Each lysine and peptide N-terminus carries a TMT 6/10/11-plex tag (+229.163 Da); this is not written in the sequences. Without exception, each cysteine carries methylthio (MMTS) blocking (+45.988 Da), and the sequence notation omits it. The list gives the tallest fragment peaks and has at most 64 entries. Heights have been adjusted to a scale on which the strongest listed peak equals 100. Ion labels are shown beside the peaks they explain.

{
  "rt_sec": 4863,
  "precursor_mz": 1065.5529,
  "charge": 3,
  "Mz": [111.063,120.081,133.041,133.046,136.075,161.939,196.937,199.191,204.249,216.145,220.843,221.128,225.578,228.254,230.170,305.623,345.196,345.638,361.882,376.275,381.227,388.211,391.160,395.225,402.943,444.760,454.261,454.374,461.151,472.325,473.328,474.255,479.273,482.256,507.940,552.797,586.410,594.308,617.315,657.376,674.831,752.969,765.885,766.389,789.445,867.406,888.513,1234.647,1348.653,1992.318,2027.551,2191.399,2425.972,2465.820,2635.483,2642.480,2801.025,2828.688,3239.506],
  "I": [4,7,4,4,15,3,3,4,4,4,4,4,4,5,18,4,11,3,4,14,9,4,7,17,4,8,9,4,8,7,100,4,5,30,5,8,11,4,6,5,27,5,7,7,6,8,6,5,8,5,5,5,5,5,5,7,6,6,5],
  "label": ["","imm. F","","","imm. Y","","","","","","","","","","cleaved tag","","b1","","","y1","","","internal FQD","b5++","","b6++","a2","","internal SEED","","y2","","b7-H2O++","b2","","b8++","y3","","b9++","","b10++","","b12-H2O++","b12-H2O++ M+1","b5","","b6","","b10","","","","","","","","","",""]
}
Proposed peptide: DHPPIVSEEDISVGYSTFQDYIPK (fairly high)
Modifications: only the fixed ones | Monoisotopic mass: 3193.6225 Da | Precursor error: +4.5 ppm | Cleavages seen: 10 of 23 | Order not shown by the fragments: P3-I5, S7-E8, I11-Y21

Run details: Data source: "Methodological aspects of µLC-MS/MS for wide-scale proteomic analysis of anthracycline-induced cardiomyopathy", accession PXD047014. Source species: Oryctolagus cuniculus. Sample details: strain: New Zealand White; material: left ventricular myocardium; tmt channels: daunorubicin-treated and saline control, 3 animals each. The digesting enzyme was trypsin. The measurements used Q Exactive as the mass spectrometer and HCD for fragmentation.